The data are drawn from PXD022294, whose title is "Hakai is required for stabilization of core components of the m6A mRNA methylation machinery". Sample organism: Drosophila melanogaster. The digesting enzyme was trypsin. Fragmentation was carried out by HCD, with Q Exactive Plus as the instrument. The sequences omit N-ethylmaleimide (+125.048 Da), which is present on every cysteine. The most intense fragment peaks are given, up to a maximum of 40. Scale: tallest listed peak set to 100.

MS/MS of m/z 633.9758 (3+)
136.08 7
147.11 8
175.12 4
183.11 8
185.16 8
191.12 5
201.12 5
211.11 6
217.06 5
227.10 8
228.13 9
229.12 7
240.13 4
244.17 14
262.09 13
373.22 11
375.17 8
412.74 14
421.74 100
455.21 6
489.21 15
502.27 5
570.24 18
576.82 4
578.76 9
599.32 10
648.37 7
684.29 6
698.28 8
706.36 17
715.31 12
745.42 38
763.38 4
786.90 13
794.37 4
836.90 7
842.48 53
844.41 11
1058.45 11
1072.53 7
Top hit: LNM[+15.9949]NPELDDPPFEKPK
Certainty: 99%
Other candidates: none close
Modifications: oxidation on M3; Theoretical neutral mass: 1898.9084 Da; Error: -1.5 ppm; Intensity explained: 82%; Cleavages seen: 10 of 15; Protein's organism: Drosophila melanogaster; Observed mass: 1898.906 Da; Order not fixed by the main ion series: L1-N2, P5-E6, F12-K14
Ion assignments:
147.11: y1
201.12: internal-LD-CO
211.11: b2-NH3
227.10: internal-PE
228.13: b2
229.12: internal-LD
244.17: y2
262.09: internal-NM[+15.9949]
373.22: y6++
375.17: b3
412.74: y7-H2O++
421.74: y7++
455.21: internal-PELD
489.21: b4
502.27: internal-PFEK
570.24: internal-PELDD
599.32: internal-PPFEK
648.37: y5
698.28: b6-NH3
706.36: y12++
715.31: b6
745.42: y6
763.38: y13++
836.90: y14++
842.48: y7
1058.45: b9
1072.53: y9